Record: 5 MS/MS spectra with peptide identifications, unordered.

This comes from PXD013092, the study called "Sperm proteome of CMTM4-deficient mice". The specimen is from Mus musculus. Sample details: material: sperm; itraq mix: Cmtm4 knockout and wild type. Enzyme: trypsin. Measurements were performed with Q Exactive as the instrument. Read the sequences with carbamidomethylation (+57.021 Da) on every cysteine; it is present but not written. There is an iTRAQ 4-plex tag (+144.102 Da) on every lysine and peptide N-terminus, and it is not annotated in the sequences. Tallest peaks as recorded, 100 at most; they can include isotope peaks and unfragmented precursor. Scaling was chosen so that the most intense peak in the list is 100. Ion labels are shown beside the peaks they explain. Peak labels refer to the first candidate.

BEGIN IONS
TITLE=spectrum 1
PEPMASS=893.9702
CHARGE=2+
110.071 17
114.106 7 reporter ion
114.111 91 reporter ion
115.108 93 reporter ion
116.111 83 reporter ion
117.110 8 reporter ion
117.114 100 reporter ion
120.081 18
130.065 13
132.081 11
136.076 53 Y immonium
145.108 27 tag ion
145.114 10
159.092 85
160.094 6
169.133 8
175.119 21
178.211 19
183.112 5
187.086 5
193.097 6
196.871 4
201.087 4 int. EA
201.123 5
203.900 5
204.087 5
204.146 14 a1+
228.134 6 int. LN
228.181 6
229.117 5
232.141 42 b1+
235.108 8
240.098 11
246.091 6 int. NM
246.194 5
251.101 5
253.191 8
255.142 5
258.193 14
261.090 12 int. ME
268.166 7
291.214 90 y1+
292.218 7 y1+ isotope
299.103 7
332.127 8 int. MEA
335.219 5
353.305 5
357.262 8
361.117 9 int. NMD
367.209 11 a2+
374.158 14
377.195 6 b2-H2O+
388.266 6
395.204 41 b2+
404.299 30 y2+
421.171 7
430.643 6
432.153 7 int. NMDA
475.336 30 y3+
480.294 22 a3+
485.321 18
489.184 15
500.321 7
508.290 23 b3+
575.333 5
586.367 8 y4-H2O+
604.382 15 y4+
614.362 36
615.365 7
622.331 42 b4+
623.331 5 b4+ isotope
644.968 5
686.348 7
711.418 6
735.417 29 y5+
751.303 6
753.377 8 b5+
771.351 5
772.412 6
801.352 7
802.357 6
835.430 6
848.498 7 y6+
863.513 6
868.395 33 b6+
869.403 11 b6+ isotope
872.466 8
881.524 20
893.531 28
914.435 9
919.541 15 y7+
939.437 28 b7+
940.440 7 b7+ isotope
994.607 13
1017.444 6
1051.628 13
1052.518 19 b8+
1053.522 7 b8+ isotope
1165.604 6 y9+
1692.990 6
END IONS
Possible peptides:
  SYLNMDAIMEAIK, 0.99

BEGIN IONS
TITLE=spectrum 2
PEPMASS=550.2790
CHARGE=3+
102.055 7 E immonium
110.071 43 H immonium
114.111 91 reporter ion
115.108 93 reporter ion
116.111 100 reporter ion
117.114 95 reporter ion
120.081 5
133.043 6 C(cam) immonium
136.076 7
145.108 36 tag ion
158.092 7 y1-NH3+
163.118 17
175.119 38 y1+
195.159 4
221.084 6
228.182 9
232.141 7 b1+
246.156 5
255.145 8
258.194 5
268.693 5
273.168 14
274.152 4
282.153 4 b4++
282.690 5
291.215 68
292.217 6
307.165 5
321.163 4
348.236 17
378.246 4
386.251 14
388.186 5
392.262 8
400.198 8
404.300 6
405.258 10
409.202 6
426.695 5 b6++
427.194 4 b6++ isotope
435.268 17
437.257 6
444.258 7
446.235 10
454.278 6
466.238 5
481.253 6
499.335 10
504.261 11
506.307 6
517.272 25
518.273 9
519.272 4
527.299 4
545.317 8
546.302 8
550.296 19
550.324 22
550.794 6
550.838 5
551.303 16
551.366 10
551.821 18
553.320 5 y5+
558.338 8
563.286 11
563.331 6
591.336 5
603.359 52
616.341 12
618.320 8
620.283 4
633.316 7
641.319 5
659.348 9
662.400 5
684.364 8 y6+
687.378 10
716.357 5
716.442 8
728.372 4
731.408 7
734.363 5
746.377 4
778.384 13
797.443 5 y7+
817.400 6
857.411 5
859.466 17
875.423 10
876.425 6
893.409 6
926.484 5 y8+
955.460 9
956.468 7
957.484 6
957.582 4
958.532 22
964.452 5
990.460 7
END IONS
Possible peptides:
  SPPHCELMAGHLR, 0.99

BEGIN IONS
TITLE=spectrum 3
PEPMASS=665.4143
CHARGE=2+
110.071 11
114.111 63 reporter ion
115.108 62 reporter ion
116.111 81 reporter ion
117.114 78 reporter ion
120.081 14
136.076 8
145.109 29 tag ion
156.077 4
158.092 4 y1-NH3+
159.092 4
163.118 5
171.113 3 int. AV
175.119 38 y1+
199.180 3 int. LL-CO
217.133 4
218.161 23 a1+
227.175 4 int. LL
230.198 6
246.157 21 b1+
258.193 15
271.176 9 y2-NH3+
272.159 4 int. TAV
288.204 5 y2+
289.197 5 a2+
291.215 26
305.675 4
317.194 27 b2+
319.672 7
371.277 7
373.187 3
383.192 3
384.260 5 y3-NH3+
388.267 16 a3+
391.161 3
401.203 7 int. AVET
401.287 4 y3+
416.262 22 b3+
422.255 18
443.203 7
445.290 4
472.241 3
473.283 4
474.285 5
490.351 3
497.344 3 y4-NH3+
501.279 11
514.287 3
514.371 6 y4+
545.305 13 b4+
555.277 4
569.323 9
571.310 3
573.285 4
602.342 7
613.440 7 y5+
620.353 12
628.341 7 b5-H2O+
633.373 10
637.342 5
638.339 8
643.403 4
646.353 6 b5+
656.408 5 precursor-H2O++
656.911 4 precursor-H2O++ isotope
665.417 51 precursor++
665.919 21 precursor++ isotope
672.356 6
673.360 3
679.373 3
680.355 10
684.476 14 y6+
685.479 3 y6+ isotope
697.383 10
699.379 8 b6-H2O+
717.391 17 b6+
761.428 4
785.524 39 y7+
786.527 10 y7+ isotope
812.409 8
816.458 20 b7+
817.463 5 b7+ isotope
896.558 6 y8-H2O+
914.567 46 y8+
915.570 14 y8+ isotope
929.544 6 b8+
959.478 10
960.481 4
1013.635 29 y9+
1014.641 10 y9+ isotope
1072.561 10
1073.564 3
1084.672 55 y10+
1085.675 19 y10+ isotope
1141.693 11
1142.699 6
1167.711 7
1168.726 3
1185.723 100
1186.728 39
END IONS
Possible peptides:
  TAVETAVLLLR, 0.99

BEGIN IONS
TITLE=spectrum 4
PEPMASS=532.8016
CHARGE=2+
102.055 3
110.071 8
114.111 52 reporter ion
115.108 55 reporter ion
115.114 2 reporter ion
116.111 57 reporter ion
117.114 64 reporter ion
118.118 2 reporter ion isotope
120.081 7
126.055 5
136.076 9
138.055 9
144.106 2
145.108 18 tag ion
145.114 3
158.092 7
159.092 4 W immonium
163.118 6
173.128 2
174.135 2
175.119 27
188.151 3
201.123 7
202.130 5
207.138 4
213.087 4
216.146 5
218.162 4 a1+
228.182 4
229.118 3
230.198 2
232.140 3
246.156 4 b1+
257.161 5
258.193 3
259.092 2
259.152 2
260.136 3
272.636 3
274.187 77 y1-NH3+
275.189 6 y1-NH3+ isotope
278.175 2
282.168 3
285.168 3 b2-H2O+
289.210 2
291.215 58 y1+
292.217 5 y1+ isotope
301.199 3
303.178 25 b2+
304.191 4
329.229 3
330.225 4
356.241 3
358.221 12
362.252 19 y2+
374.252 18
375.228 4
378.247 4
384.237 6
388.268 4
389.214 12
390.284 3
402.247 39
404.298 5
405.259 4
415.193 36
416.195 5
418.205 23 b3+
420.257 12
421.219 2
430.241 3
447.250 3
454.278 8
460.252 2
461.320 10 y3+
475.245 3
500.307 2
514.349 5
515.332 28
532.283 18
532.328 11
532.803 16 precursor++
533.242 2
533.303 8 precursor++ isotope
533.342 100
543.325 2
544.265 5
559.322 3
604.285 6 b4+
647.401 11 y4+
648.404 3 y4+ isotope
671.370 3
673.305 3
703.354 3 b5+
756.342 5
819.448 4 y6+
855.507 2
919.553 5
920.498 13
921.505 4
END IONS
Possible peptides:
  TGDWVAK, 0.99

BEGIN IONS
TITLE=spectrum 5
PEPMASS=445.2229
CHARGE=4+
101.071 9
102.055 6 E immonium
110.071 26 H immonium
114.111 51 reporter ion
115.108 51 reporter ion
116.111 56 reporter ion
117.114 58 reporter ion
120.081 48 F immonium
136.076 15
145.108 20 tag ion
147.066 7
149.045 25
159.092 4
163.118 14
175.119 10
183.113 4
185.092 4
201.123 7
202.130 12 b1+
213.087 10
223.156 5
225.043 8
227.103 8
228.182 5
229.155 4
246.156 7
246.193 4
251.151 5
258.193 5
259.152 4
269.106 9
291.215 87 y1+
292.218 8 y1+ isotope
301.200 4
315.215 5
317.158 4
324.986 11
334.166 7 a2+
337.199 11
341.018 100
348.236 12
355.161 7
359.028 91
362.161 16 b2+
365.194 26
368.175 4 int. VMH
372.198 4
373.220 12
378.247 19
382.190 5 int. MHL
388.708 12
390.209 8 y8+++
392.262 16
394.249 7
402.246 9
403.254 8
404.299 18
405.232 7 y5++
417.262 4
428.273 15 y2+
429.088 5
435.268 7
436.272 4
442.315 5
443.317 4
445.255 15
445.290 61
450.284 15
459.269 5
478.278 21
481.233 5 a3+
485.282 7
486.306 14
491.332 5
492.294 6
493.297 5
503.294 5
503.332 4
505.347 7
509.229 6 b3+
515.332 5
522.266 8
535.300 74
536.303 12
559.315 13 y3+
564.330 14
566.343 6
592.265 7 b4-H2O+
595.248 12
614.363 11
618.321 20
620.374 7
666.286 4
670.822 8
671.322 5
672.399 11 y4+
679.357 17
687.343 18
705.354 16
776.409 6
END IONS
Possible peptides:
  GCFTEVMHLMHK, 0.99